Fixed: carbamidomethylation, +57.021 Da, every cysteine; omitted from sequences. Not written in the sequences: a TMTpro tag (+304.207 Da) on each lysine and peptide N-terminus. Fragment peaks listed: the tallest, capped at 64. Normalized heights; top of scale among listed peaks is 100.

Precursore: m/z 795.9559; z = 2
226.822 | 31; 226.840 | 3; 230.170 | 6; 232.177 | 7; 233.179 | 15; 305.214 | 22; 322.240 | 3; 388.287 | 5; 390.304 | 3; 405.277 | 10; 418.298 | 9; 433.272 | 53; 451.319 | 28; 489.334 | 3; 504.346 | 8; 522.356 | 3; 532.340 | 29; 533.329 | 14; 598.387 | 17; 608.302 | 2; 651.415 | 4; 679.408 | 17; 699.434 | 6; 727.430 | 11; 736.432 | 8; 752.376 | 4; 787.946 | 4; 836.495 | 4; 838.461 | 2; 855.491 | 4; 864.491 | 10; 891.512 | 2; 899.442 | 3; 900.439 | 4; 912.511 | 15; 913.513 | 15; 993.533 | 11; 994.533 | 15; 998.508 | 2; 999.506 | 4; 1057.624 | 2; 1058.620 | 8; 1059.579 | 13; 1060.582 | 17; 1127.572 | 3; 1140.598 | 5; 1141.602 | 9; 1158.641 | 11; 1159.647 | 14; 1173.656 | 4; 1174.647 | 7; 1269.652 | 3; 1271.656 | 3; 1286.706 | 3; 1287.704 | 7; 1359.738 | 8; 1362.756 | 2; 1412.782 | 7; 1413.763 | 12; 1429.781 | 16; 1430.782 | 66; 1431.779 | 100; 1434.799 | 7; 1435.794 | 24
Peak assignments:
* 305.214 = intact tag
* 405.277 = a1
* 433.272 = b1
* 451.319 = y1
* 504.346 = a2
* 532.340 = b2
* 598.387 = y2
* 651.415 = a3
* 679.408 = b3
* 727.430 = y3
* 736.432 = b4
* 836.495 = a5
* 838.461 = y4-NH3
* 855.491 = y4
* 864.491 = b5
* 912.511 = y5
* 913.513 = y5 isotope
* 993.533 = b6
* 1059.579 = y6
* 1060.582 = y6 isotope
* 1140.598 = b7
* 1158.641 = y7
* 1159.647 = y7 isotope
First choice: QVFGQEFK (0.90)
PTMs: only the fixed ones
Chemical formula: C62[13C]14H117N13[15N]4O19
Monoisotopic mass: 1589.9063 Da
Share of listed intensity explained: 43%
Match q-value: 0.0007
Neutral mass: 1589.897 Da
Order taken from the database: none

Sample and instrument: The proteins underwent trypsin digestion. Instrument = Orbitrap Fusion Lumos.